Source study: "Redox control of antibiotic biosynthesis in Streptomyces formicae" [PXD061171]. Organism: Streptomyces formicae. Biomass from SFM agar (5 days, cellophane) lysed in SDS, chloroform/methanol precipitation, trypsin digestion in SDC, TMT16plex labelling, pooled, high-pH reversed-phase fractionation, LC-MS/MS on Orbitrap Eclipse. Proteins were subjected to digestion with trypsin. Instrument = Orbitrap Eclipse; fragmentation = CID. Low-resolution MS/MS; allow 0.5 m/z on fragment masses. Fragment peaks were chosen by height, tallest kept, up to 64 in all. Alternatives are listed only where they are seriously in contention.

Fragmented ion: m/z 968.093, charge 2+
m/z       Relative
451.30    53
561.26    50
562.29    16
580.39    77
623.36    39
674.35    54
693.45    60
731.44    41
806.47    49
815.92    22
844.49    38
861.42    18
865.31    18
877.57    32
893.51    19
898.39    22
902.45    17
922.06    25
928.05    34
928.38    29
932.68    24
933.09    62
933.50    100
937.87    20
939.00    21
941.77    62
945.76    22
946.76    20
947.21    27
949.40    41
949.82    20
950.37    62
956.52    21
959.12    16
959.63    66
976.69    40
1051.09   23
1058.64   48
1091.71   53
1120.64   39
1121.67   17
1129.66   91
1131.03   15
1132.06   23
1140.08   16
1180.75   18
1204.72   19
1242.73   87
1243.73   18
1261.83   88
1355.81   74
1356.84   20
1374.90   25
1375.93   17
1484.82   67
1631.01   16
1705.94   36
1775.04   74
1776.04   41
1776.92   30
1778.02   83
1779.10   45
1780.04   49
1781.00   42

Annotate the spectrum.
451.30 = y1 +K(tmtpro); 580.39 = y2 +E; 693.45 = y3 +I; 806.47 = y4 +L; 877.57 = y5 +A; 976.69 = y6 +V; 1091.71 = y7 +D; 1204.72 = y8 +L; 1261.83 = y9 +G; 1374.90 = y10 +L; 561.26 = b3 +(tmtpro)-GAQ; 674.35 = b4 +L; 731.44 = b5 +G; 844.49 = b6 +L; 1058.64 = b8 +DV; 1129.66 = b9 +A; 1242.73 = b10 +L; 1355.81 = b11 +I; 1484.82 = b12 +E; 959.12 = p-H2O 2+; 562.29 = b3 iso1; 1375.93 = y10 iso1

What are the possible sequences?
#1 (tmtpro)-GAQLGLDVALIEK(tmtpro) | high, 99%

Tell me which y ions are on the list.
y1, y2, y3, y4, y5, y6, y7, y8, y9 and y10.

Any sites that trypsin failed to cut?
It has none.